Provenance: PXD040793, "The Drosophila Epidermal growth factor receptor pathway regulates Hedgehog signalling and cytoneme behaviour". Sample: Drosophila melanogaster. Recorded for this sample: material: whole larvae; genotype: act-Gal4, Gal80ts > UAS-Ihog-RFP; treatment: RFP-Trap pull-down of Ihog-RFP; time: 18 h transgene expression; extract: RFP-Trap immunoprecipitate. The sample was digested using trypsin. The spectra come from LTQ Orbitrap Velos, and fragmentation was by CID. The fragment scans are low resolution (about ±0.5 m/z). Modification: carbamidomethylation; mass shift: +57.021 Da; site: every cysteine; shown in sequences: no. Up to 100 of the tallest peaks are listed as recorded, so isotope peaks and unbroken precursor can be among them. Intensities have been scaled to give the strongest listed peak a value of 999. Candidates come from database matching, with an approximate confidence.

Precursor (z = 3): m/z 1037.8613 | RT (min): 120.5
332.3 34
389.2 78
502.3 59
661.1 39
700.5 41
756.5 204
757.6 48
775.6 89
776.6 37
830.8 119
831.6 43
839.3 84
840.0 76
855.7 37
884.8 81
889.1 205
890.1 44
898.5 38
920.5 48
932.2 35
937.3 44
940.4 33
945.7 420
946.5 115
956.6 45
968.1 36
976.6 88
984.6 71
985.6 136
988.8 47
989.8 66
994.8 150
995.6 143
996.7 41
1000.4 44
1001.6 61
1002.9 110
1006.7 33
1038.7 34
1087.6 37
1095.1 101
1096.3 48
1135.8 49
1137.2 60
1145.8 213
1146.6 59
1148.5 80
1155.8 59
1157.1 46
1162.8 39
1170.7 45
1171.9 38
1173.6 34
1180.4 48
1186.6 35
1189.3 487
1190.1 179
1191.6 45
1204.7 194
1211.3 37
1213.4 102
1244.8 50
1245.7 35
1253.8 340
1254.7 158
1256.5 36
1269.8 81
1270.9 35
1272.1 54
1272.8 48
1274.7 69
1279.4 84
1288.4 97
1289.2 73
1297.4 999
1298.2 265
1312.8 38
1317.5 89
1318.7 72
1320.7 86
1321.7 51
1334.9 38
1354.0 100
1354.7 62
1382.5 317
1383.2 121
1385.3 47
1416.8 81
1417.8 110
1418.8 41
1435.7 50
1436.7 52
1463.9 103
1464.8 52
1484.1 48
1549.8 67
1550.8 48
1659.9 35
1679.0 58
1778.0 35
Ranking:
1) QGYGLSESTLSVLVQNDEFCKPGSVGVLK	high, 99%
Elemental formula: C136H219N35O46S | Mass error: +0.9 ppm | Share of listed intensity explained: 53% | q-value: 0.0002
Labelled peaks:
m/z 1297.4: y24^2
m/z 1189.3: y22^2
m/z 945.7: y17^2
m/z 1253.8: y23^2
m/z 1382.5: y26^2
m/z 1145.8: y21^2
m/z 889.1: y16^2
m/z 756.5: y8
m/z 994.8: y18^2
m/z 1417.8: b27-18^2 or y13-18
m/z 1463.9: y27^2
m/z 1095.1: y20^2
m/z 1354.0: y25^2
m/z 1288.4: y24-18^2
m/z 1317.5: b13-18
m/z 775.6: y14^2
m/z 976.6: y27^3
m/z 1320.7: y12
m/z 839.3: y15^2 or b16^2
m/z 884.8: y9
m/z 1416.8: b14-18
m/z 389.2: b4-17
m/z 1549.8: y14
m/z 502.3: b5-17
m/z 1436.7: y13 isotope
m/z 1321.7: y12 isotope
m/z 1435.7: y13
m/z 757.6: y8 isotope
m/z 1550.8: y14 isotope
m/z 1191.6: y11
m/z 1173.6: y11-18